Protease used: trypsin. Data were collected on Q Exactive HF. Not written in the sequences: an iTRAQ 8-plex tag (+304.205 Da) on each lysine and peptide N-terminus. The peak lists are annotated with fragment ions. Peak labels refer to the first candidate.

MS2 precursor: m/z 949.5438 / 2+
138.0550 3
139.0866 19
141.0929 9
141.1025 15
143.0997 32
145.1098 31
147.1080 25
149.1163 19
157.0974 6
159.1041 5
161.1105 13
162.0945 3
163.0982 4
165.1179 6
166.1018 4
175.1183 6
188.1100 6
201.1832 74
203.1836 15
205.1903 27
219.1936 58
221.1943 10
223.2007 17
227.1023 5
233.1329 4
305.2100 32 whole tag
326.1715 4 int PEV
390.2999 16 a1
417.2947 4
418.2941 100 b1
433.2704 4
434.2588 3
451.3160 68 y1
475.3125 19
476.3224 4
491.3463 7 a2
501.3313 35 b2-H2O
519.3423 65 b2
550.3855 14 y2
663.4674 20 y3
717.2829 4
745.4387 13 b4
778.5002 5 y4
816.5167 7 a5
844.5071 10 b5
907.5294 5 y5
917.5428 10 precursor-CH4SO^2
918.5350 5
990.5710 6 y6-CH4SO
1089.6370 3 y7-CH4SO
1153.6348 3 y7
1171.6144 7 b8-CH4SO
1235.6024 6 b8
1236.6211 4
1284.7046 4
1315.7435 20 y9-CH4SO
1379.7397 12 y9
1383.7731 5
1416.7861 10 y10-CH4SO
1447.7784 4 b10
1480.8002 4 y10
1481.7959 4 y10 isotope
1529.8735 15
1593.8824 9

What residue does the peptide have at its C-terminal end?
K, lysine.

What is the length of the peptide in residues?
Residue count: 11.

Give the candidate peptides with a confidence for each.
LTPEVM(+15.99)EDLVK, 0.99